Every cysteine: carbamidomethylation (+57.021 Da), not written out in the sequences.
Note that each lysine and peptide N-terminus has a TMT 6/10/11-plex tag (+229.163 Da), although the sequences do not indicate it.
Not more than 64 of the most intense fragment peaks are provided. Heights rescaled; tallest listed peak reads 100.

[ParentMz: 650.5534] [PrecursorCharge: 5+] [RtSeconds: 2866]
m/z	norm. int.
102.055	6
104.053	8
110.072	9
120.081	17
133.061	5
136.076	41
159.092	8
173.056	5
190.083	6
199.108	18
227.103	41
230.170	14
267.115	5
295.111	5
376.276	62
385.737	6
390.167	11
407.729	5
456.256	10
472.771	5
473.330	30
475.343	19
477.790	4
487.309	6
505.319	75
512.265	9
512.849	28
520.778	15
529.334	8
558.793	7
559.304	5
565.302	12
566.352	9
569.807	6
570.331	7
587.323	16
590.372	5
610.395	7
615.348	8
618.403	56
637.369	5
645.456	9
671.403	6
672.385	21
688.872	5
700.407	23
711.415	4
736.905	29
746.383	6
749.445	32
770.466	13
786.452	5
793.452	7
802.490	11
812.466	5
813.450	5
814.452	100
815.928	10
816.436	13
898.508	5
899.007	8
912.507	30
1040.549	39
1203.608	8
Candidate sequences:
* KIEIDNGDELTADFLYDEVHPK, probability 99%
PTMs: only the fixed ones; Precursor mass error: +2.6 ppm; From protein: Twinfilin-1 (Twf1, Q5RJR2); Position in protein: 294-315; Neutral mass: 3247.731 Da; Residues the ladder does not order: K1-D5, N6-D8, T11-A12, Y16-V19
Ion assignments:
immonium E: 102.06
immonium H: 110.07
immonium F: 120.08
immonium Y: 136.08
tag ion: 230.17
y1: 376.28
y2: 473.33
b5(2+): 529.33
y7(2+): 558.79
y3: 610.40
y8(2+): 615.35
b8(2+): 672.39
y9(2+): 688.87
b9(2+): 736.91
y10(2+): 746.38
b10(2+): 793.45

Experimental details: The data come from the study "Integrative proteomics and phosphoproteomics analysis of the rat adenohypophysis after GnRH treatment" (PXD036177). Sample from Rattus norvegicus. The proteins were cleaved with trypsin. Instrument = Q Exactive HF; fragmentation = HCD.